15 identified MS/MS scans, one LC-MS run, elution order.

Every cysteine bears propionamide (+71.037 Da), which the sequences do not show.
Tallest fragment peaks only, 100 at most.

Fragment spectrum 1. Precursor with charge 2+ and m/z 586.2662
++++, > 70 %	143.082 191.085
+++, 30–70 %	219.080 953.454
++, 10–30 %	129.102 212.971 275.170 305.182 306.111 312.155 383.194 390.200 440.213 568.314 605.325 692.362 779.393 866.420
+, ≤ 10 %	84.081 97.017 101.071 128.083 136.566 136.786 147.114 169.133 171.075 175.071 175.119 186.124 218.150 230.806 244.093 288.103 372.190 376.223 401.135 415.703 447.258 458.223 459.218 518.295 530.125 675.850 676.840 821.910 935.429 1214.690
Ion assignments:
84.08	Imm-K-NH3
129.10	y1-H2O
143.08	internal AA
147.11	y1
175.07	internal SS
191.09	a2
218.15	y2
219.08	b2
288.10	b3-H2O
305.18	y3
306.11	b3
376.22	y4
390.20	y9 2+
447.26	y5
518.30	y6
605.33	y7
692.36	y8
779.39	y9
866.42	y10
953.45	y11
Interpretation: SMSSSSSAAASAK (firm, 99%)
Bonds covered: 11 of 12
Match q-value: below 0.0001
Order taken from the database: S1-M2

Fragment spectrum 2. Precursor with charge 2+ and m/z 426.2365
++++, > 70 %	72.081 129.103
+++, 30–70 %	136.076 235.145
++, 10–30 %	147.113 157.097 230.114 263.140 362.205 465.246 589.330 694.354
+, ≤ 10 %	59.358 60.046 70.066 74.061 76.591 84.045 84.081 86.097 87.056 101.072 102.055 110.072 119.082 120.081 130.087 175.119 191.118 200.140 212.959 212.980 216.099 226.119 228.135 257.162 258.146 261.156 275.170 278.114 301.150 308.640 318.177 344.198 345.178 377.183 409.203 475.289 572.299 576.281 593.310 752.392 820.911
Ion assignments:
60.05	Imm-S
72.08	Imm-V
84.05	Imm-Q-NH3
84.08	Imm-K-NH3
86.10	Imm-L/I
87.06	Imm-N
101.07	Imm-Q
129.10	y1-H2O
130.09	y1-NH3
136.08	Imm-Y
147.11	y1
200.14	internal NI-CO
216.10	internal SQ
228.14	internal NI
235.15	a2
257.16	y2-H2O
258.15	y2-NH3
263.14	b2
275.17	y2
278.11	internal YN
345.18	y3-NH3
362.21	y3
377.18	b3
475.29	y4
572.30	y5-NH3
589.33	y5
752.39	y6
Interpretation: VYNISQK (firm, 99%)
Bonds covered: 6 of 6
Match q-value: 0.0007
Order taken from the database: none

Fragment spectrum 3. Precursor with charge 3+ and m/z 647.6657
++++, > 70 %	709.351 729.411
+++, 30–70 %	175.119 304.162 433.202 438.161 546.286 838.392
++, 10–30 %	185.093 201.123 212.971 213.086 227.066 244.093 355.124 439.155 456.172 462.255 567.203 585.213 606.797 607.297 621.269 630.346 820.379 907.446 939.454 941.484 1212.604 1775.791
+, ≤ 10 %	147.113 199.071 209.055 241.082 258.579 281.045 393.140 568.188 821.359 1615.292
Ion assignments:
147.11	y1
462.26	y4
606.80	b11 2+
607.30	b11 2+ isotope
729.41	y7
941.48	y9
1212.60	y12
Interpretation: KVEDEKPSSPDPGILSDK (good, 90%)
Bonds covered: 5 of 17
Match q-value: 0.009
Order taken from the database: K1-K6, P7-S9, P10-D11, P12-I14, L15-D17

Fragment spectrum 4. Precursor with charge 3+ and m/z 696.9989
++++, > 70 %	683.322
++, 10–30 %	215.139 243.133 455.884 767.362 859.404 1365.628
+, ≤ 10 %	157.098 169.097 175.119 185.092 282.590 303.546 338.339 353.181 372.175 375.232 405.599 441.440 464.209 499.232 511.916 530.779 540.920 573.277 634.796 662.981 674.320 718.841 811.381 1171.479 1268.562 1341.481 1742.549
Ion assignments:
157.10	internal PS-CO
169.10	internal PA
175.12	y1
185.09	internal PS
215.14	a2
243.13	b2
353.18	internal PSPA
372.18	b3
375.23	y3
499.23	y9 2+
573.28	y17 3+
634.80	y12 2+
674.32	y13-H2O 2+
683.32	y13 2+
718.84	y14 2+
767.36	y15 2+
859.40	y17 2+
1268.56	y12
1365.63	y13
Interpretation: LEEPSPAPPSSDSPHADSLR (good, 90%)
Bonds covered: 9 of 19
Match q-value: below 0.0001
Order taken from the database: L1-E2, P4-S5, P9-S11, D12-D17, S18-L19

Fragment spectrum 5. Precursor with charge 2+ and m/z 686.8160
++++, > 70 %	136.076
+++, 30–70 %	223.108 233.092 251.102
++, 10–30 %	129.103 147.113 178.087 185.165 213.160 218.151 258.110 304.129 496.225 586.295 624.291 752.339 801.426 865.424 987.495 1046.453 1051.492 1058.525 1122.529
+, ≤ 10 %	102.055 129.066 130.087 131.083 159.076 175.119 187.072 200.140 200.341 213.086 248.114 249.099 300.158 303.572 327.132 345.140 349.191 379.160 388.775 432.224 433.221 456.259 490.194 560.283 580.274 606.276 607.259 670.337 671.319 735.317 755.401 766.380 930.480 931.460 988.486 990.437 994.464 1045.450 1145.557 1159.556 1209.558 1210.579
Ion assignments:
102.06	Imm-E
129.07	internal AG
129.10	y1-H2O
130.09	y1-NH3
131.08	internal SA-CO
136.08	Imm-Y
147.11	y1
159.08	internal SA
187.07	internal GE
200.14	y2-H2O
218.15	y2
223.11	a2
233.09	b2-H2O
251.10	b2
258.11	internal AGE
300.16	internal GEL
304.13	b3-H2O
345.14	internal SAGE
349.19	y3
379.16	b4
432.22	y4-CH4SO
433.22	y7 2+
490.19	b5-H2O
496.23	y4
560.28	y5-CH4SO
607.26	y5-NH3
624.29	y5
735.32	y6-NH3
752.34	y6
801.43	y7-CH4SO
865.42	y7
987.50	y9-CH4SO
994.46	y8
1051.49	y9
1058.53	y10-CH4SO
1122.53	y10
1145.56	y11-CH4SO
1209.56	y11
Interpretation: YSAGELQQM[Oxidation]MAK (good, 90%); alternatively YSAGELQQMM[Oxidation]AK (speculative, 5%)
The fragments leave the site open.
Bonds covered: 11 of 11
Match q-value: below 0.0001
Order taken from the database: none

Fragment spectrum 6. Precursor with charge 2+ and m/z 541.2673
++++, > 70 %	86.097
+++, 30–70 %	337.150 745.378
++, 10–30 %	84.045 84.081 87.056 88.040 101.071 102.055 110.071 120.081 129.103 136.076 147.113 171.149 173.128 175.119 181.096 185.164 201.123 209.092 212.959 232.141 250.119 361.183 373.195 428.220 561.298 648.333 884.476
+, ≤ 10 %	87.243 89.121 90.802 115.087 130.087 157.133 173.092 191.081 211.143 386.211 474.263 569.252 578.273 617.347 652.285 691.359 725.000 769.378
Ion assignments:
84.05	a1
86.10	Imm-L/I
101.07	Imm-Q
102.06	Imm-E
173.13	internal SL-CO
175.12	y1
181.10	a2
191.08	b2-H2O
201.12	internal SL
209.09	b2
232.14	y2
337.15	b3
361.18	y3
373.20	y7 2+
428.22	y8-H2O 2+
474.26	y4
561.30	y5
648.33	y6
745.38	y7
Interpretation: [Gln->pyro-Glu]-QPQPSSLEGR (firm, 99%)
Bonds covered: 8 of 9
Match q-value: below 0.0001
Order taken from the database: Q1-P2

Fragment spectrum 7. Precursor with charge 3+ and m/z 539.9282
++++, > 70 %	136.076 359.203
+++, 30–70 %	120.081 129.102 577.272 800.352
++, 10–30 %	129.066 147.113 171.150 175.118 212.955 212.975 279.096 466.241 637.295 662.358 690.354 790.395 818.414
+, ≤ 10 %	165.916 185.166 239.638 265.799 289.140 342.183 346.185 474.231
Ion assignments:
136.08	Imm-Y
175.12	y1
279.10	internal YD
289.14	b4 2+
359.20	y3
474.23	y4
577.27	b4
637.30	y5
662.36	a5
690.35	b5
800.35	y6
818.41	b6
Interpretation: REYQLQYYDPSR (firm, 99%)
Bonds covered: 7 of 11
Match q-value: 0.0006
Order taken from the database: R1-Q4, P10-S11

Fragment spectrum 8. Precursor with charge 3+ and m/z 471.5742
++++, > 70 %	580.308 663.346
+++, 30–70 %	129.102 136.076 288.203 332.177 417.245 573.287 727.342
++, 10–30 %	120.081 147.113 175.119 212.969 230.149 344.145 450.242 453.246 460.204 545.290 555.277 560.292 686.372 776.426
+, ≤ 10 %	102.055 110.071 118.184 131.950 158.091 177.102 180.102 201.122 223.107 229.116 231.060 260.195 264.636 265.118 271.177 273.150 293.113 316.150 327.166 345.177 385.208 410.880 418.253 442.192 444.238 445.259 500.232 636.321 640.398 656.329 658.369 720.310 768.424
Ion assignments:
102.06	Imm-E
136.08	Imm-Y
158.09	y1-NH3
175.12	y1
201.12	internal DI-CO
229.12	internal DI
230.15	b2
231.06	internal DD
265.12	internal YE-CO
271.18	y2-NH3
288.20	y2
293.11	internal YE
327.17	b3-H2O
344.15	internal DDI
345.18	b3
417.25	y3
442.19	b4-H2O
450.24	parent-CH4SO 3+
460.20	b4
545.29	a5
555.28	b5-H2O
573.29	b5
580.31	y4
656.33	y10 2+
663.35	y5-CH4SO
686.37	b6
727.34	y5
776.43	y6-CH4SO
Interpretation: TKDDIIM[Oxidation]YEIR (firm, 99%)
Bonds covered: 10 of 10
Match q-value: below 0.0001
Order taken from the database: none

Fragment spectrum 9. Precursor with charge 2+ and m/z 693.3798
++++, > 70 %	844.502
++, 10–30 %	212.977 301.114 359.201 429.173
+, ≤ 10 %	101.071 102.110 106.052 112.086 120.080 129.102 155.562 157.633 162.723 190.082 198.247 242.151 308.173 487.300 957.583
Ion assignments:
101.07	Imm-Q
112.09	Imm-R-NH3
120.08	Imm-F
242.15	internal QI
301.11	b3
359.20	y3
429.17	b4
487.30	y4
844.50	y7
957.58	y8
Interpretation: DGQQIPLFKPSR (good, 90%)
Bonds covered: 5 of 11
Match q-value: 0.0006
Order taken from the database: D1-Q3, P6-F8, P10-R12

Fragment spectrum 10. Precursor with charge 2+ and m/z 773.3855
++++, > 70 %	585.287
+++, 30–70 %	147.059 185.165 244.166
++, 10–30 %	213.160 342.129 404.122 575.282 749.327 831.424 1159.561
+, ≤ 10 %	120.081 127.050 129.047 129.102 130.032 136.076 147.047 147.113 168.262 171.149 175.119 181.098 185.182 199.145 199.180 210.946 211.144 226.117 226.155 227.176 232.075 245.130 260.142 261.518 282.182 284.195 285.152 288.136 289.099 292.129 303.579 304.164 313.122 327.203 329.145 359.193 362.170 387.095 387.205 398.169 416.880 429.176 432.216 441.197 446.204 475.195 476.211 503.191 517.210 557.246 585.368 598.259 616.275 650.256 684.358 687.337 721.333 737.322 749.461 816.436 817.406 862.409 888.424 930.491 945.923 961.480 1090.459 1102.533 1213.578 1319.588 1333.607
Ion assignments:
120.08	Imm-F
129.10	y1-H2O
147.11	y1
185.17	a2
213.16	b2
226.16	y2-H2O
232.08	internal CG
244.17	y2
260.14	internal LC-CO
288.14	internal LC
289.10	internal CGG
329.15	internal GGDV
342.13	internal PED
359.19	y3
362.17	internal DVF
387.21	b3
404.12	internal CGGD
441.20	internal VPED
585.29	y5
598.26	b6-H2O
616.28	b6
684.36	y6
831.42	y7
862.41	b8
930.49	y8
961.48	b9
1102.53	y10
1159.56	y11
1333.61	y12
Interpretation: VLCGGDVFVPEDPK (firm, 99%)
Bonds covered: 10 of 13
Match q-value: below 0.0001
Order taken from the database: V1-L2, G5-D6, P10-E11

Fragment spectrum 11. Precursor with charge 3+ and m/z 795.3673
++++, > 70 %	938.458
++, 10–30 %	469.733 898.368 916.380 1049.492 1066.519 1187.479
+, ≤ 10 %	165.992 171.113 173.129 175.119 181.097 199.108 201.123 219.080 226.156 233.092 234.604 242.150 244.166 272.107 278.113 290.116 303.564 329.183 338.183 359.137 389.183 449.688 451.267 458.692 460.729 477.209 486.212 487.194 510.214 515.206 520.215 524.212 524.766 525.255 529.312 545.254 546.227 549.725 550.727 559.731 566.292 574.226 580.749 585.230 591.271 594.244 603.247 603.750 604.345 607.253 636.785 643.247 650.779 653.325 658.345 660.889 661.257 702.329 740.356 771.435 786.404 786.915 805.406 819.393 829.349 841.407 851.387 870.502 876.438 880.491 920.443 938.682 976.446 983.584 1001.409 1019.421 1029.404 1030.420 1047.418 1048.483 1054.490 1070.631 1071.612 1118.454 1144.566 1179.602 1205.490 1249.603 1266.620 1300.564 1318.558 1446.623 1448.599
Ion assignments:
171.11	internal PT-CO
173.13	internal SL-CO
175.12	y1
181.10	internal PT-H2O
199.11	internal PT
201.12	internal SL
219.08	internal SM
242.15	internal LQ
272.11	internal ASM-H2O
290.12	internal ASM
329.18	internal SLQ
338.18	y2
449.69	b9-H2O 2+
451.27	y3
458.69	b9 2+
460.73	y8-H2O 2+
469.73	y8 2+
487.19	b4
515.21	b10-H2O 2+
524.21	b10 2+
525.26	y9-NH3 2+
546.23	a5
550.73	b11-H2O 2+
559.73	b11 2+
566.29	y4
574.23	b5
594.24	b12-H2O 2+
603.25	b12 2+
603.75	b12 2+ isotope
643.25	b6-H2O
650.78	b13-H2O 2+
653.33	y5
661.26	b6
740.36	y6
829.35	b8
841.41	y7
898.37	b9-H2O
916.38	b9
920.44	y8-H2O
938.46	y8
1019.42	a10
1029.40	b10-H2O
1047.42	b10
1049.49	y9-NH3
1066.52	y9
1118.45	b11
1179.60	y10
1187.48	b12-H2O
1205.49	b12
1249.60	y11-NH3
1266.62	y11
1300.56	b13-H2O
1318.56	b13
1446.62	b14
Interpretation: DSFHSSPASMASLQPTSSDIYR (firm, 99%)
Bonds covered: 17 of 21
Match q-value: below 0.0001
Order taken from the database: D1-H4, P7-A8

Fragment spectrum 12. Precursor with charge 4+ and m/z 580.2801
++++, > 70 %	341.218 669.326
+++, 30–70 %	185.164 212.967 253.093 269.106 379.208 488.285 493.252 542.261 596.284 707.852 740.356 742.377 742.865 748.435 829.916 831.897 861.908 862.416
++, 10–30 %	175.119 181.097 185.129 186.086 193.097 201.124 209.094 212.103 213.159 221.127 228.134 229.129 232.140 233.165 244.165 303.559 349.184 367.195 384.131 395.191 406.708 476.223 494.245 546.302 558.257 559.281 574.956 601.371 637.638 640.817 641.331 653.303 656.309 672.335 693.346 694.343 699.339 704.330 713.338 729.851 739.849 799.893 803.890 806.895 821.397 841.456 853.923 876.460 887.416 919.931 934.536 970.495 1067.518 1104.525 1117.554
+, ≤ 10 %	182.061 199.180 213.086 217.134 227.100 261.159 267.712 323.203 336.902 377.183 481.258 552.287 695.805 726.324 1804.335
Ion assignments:
175.12	y1
185.16	a2
213.16	b2
232.14	y2
379.21	y3
384.13	internal MHD
476.22	y4-NH3
481.26	b4
493.25	y4
574.96	y14 3+
596.28	b5
656.31	y5
672.34	y11-CH4SO 2+
693.35	b6
704.33	y11 2+
707.85	y12-CH4SO 2+
713.34	y6
726.32	internal PFFGYN
729.85	b12 2+
739.85	y12 2+
740.36	y18 3+
829.92	y14-CH4SO 2+
831.90	b14 2+
861.91	y14 2+
862.42	y14 2+ isotope
1104.53	y9
Interpretation: VIMHDPFAM[Oxidation]RPFFGYNFGR (firm, 99%)
Bonds covered: 15 of 18
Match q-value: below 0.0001
Order taken from the database: M3-H4, M9-R10, P11-F12
Likely interfering peptide: GAGAFGYFEVTHDITR, 3+, precursor 580.95. Ions: b3 186.09, y5 641.33, y7 841.46, y8 970.50, y9 1117.55

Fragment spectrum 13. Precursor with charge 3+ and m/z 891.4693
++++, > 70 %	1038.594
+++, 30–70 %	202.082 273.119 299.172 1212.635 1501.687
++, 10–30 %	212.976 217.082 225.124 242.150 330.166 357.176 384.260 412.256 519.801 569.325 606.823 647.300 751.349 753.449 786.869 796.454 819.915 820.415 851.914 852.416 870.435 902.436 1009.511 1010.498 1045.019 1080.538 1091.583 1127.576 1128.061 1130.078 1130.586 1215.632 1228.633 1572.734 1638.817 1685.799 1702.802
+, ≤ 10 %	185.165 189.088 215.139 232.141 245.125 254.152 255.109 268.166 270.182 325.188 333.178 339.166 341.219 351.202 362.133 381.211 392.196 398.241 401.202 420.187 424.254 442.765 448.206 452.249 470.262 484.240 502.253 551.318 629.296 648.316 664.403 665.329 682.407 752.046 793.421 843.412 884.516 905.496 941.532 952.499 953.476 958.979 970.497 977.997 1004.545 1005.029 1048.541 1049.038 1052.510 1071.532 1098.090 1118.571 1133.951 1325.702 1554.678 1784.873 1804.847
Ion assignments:
189.09	a2
217.08	b2
268.17	internal PGI
325.19	internal PVQ
330.17	b3
351.20	internal PGPV
401.20	b4
442.77	y8 2+
484.24	b5-H2O
502.25	b5
519.80	y10 2+
569.33	internal PGITIS
606.82	y11 2+
647.30	b6-H2O
884.52	y8
941.53	y9
1004.55	y19 2+
1038.59	y10
1127.58	y21-H2O 2+
1212.64	y11
1215.63	b12-H2O
1325.70	y12
Interpretation: SELATYPGITISNICPGPVQSNIVK (good, 90%)
Bonds covered: 10 of 24
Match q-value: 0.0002
Order taken from the database: S1-E2, P7-N13, P18-K25

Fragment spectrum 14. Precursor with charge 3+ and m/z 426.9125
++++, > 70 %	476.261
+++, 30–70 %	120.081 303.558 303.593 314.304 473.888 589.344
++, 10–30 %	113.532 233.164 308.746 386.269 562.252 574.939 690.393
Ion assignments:
120.08	Imm-F
233.16	a2
476.26	y4
589.34	b5
690.39	b6
Interpretation: FLNTLTLGMIR (good, 90%)
Bonds covered: 3 of 10
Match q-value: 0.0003
Order taken from the database: F1-L5, G8-R11

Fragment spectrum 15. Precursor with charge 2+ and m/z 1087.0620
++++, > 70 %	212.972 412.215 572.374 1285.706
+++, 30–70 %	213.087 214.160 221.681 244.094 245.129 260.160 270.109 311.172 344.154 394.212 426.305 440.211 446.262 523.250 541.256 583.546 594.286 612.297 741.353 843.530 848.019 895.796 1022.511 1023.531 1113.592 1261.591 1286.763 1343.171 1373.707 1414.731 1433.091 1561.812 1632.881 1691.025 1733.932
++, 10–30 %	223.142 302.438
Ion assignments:
213.09	internal PD
260.16	y2
270.11	b3
412.22	a5
426.31	internal IKAL
440.21	b5
523.25	b6-H2O
541.26	b6
572.37	y5
594.29	b7-H2O
612.30	b7
741.35	b8-H2O
1285.71	y12
1414.73	y13
1561.81	y14
1632.88	y15
1733.93	y16
Interpretation: GPDGLTAFEATDNQAIKALLQ (good, 90%)
Bonds covered: 8 of 20
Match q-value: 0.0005
Order taken from the database: G1-D3, G4-L5, A10-I16, K17-L19, L20-Q21

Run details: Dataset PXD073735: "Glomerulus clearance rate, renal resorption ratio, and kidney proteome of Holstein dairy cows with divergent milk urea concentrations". Biological source: Bos taurus. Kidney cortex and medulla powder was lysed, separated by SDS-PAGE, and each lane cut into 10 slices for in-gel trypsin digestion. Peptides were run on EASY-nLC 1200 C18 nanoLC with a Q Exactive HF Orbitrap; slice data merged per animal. Experimental condition: strain: German Holstein; material: kidney cortex and medulla; medium: total mixed ration, 15% crude protein. Protease used: trypsin. Instrument: Q Exactive HF.